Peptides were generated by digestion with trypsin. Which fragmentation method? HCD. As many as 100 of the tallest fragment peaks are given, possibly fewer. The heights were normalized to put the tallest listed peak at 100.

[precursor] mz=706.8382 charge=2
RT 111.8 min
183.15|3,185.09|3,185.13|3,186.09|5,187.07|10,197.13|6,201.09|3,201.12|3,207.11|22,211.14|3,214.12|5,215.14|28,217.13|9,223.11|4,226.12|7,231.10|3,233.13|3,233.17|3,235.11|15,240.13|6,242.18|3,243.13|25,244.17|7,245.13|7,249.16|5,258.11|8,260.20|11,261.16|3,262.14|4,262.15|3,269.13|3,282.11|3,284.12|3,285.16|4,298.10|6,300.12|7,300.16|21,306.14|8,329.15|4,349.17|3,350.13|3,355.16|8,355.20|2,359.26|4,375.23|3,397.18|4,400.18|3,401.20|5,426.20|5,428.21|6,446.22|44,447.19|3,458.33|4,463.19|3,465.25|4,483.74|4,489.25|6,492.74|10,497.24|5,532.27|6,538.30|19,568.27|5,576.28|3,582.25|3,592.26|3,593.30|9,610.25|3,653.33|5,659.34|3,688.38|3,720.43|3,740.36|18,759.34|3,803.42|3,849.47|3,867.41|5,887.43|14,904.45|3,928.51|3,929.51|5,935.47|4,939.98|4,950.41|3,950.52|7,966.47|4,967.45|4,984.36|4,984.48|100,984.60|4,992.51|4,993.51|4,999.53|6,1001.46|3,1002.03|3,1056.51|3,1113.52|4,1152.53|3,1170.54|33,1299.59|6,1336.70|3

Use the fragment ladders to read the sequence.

Precursor m/z = 706.8382, charge = 2+, neutral mass = 1411.662 Da.

y ions: C-terminus first, starting mass water plus a proton (19.018):
y2 262.15: +243.13 = a gap that fits D + K, or R + S (order open)
y3 375.23: +113.08 = L/I
y4 538.30: +163.07 = Y
y5 653.33: +115.03 = D
y6 740.36: +87.03 = S
y7 887.43: +147.07 = F
y8 984.48: +97.05 = P
y9 1113.52: +129.04 = E
y10 1170.54: +57.02 = G
y11 1299.59: +129.05 = E
Remaining mass between the last y ion and MH+: 113.08 = L/I

b ladder, read from the N-terminal end, beginning with a proton (1.007):
b2 243.13: +242.12 = a gap that fits E + L/I, or K + N (order open)
b3 300.16: +57.03 = G

Reading, N- to C-terminus: LEGEPFSDYL<gap 243.13> (unresolved stretches are given as masses). L is written for L/I.

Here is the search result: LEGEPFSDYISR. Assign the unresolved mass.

SR accounts for the 243.13 gap (calc. 243.133).
Its calculated mass is 1411.662 Da, and the precursor gives 1411.662.

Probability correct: 99%
Fragment annotation:
y2	262.15
y3	375.23
y4	538.30
y5	653.33
y6	740.36
y7	887.43
y8	984.48
y8++	492.74
y9	1113.52
y10	1170.54
y11	1299.59
b2	243.13
b3	300.16
y2-NH3	245.13
y8-H2O	966.47
y8-NH3	967.45
y8-H2O++	483.74
y10-H2O	1152.53
a2	215.14
internal EG	187.07
internal IS	201.12
internal FS-CO	207.11
internal FS	235.11
internal GEP	284.12
internal FSD	350.13
internal PFSD	447.19
internal PFSDY	610.25